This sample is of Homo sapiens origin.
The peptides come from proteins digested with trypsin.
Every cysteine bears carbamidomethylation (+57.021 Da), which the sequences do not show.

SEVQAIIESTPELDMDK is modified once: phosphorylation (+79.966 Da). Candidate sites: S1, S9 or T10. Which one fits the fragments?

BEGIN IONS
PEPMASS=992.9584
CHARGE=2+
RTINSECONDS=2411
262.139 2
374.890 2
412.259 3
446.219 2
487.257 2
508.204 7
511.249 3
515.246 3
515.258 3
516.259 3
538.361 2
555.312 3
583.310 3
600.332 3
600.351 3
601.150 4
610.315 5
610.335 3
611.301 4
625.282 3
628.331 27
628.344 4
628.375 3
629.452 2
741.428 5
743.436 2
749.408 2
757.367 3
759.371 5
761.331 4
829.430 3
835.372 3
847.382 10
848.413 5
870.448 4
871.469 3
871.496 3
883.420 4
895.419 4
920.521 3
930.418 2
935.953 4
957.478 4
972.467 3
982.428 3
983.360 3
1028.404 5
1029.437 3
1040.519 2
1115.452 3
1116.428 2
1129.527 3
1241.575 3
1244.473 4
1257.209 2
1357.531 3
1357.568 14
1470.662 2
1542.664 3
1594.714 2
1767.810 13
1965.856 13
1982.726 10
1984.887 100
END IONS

The site turns out to be T10: SEVQAIIEST(ph)PELDMDK. T10 fits b9 at 957.478 and y8 at 1028.404; the alternative, S9, fails to. Evidence: b6 at 628.331, b7 at 741.428 and y11 at 1357.568. Fits T10. Does not fit S1.

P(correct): 90%
Peaks accounted for: 262.139 y2, 508.204 y4, 847.382 y7, 1028.404 y8, 1115.452 y9, 1244.473 y10, 1357.568 y11, 1470.662 y12, 835.372 y14^2+, 515.246 b5, 628.331 b6, 741.428 b7, 870.448 b8, 957.478 b9, 930.418 y8-98, 610.315 b6-18, 611.301 b6-17, 1040.519 b10-98, 600.332 a6, 1984.887 precursor